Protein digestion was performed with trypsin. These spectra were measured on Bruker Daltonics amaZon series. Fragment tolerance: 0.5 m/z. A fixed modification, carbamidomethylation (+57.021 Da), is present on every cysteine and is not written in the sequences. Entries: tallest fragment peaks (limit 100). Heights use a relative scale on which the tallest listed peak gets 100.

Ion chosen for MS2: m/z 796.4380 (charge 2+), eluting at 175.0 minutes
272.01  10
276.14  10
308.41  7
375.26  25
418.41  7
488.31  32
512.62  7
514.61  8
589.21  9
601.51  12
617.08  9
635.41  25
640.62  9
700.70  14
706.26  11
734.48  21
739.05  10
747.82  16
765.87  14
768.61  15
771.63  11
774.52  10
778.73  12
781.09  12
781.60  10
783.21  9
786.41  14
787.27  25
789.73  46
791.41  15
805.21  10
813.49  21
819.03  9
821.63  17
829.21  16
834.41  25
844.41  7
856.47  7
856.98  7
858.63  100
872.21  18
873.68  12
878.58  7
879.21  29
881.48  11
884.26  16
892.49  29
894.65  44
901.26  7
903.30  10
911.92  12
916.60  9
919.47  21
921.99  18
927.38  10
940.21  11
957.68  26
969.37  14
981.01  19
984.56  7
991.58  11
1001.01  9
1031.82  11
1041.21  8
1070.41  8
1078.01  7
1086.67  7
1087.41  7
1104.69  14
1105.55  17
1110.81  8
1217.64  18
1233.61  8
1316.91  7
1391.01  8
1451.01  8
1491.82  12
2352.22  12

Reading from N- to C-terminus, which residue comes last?
It is lysine (K).

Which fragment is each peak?
276.14 → y2
375.26 → y3
488.31 → y4
601.51 → y5
700.70 → y6
771.63 → y7
858.63 → y8
957.68 → y9
635.41 → b6
734.48 → b7
821.63 → b8
892.49 → b9
991.58 → b10
1104.69 → b11
1217.64 → b12
1316.91 → b13
1110.81 → y11-NH3
1086.67 → b11-H2O
787.27 → p-H2O++

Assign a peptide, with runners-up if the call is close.
SDFDGLVSAVLLVEK
How sure: 99%

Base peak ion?
The signal at m/z 858.63 is annotated y8: the last 8 residues (SAVLLVEK), charge 1+.